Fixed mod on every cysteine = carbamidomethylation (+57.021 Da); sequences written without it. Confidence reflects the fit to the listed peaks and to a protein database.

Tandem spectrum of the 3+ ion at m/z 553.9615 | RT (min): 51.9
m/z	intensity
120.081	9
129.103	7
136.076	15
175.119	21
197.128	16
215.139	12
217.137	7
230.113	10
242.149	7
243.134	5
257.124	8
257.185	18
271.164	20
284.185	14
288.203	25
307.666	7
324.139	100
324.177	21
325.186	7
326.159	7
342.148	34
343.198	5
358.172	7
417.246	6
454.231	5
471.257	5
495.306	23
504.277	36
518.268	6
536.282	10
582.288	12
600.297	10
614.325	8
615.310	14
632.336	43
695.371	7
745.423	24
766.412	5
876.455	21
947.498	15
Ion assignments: 632.34 y5, 504.28 y4, 288.20 y2, 745.42 y6, 175.12 y1, 876.46 y7, 947.50 y8, 615.31 y5-NH3, 215.14 a2, 582.29 b5-H2O, 230.11 internal TQ, 600.30 b5, 257.12 internal QQ, 614.33 y5-H2O, 242.15 internal QI, 325.19 internal LTQ-H2O, 695.37 b6-H2O, 307.67 y5-H2O 2+, 358.17 internal TQQ, 417.25 y3, 243.13 b2, 343.20 internal LTQ, 766.41 b7-H2O, 471.26 internal LTQQ, 454.23 b4-H2O
Top hit: ELTQQIAMLQSEIR
Probability correct: 99%
Mods: none
Precursor error: -2.1 ppm
Intensity explained: 51%
Species: Myxococcus xanthus
Observed mass: 1658.863 Da
Order not shown by the fragments: E1-L2, T3-Q5

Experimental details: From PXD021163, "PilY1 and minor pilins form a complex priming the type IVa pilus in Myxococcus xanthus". Sample organism: Myxococcus xanthus DK 1622. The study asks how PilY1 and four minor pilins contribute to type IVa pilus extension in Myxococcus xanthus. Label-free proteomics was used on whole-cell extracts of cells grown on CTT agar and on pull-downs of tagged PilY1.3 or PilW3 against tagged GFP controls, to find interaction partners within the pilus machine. The sample: strain: DK1622 derivative. Digest: trypsin. The data come from Q Exactive.